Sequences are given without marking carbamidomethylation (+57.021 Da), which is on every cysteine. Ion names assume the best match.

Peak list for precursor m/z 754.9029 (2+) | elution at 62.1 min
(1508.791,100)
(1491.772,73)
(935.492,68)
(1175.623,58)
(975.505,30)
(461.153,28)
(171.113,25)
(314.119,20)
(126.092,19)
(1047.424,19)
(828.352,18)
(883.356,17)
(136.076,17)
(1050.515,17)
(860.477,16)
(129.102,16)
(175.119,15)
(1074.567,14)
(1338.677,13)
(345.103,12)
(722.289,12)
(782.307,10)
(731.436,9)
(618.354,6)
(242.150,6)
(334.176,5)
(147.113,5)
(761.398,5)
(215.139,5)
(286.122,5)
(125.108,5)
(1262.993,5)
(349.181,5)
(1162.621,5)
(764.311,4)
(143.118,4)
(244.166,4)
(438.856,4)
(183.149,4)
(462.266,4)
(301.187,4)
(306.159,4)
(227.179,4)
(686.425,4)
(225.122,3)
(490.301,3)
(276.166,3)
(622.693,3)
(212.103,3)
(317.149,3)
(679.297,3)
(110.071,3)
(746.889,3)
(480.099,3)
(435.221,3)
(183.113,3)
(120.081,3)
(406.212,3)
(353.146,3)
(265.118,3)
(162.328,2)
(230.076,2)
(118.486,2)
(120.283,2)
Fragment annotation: 1508.79: precursor, 1175.62: y10, 975.51: y8, 171.11: b1, 136.08: imm Y, 860.48: y7, 175.12: y1, 1074.57: y9, 1338.68: y11, 731.44: y6, 618.35: y5, 334.18: b2, 143.12: a1, 490.30: y4, 276.17: y2, 317.15: b2-NH3, 435.22: b3
Leading candidate: (ac)-KYTVDELQTITR
Probability: 0.90
Intensity explained: 42% | Cleavages seen: 10 of 11 | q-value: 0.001 | From protein: Glutamate dehydrogenase (bb8, Q9VCN3) | Residues the ladder does not order: T9-I10

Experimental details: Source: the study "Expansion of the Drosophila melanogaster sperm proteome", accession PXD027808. The analysed material came from Drosophila melanogaster. Recorded for this sample: strain: w1118; material: sperm from seminal vesicles; time: 7 days old; medium: cornmeal medium. Proteins were subjected to digestion with trypsin. Spectrometer: Q Exactive.